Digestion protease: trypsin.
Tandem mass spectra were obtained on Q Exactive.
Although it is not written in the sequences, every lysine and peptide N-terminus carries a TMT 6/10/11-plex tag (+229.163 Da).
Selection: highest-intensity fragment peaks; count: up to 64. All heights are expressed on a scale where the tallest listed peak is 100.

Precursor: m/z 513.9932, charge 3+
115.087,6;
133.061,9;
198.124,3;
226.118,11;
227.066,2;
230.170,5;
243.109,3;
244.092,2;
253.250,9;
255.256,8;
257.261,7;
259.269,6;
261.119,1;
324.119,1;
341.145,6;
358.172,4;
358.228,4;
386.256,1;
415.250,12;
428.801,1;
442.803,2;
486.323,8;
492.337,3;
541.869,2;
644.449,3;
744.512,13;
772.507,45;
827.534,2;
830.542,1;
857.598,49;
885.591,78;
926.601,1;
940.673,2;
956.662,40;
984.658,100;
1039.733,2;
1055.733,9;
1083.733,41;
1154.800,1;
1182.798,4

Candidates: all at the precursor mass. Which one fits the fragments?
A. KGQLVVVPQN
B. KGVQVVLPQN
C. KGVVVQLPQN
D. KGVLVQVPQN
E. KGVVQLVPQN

KGQLVVVPQN, listed as A. Tally of matched b and y ions: 9 for A, 5 for B, 5 for C, 7 for D and 6 for E.

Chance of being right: 99%
Assignments: {"y1+": 133.061, "int. PQ-CO": 198.124, "int. PQ": 226.118, "whole tag": 230.170, "y2-H2O+": 243.109, "y2-NH3+": 244.092, "y2+": 261.119, "y3-NH3+": 341.145, "y3+": 358.172, "b2+": 644.449, "a3+": 744.512, "b3+": 772.507, "a4+": 857.598, "b4+": 885.591, "a5+": 956.662, "b5+": 984.658, "a6+": 1055.733, "b6+": 1083.733, "a7+": 1154.800, "b7+": 1182.798}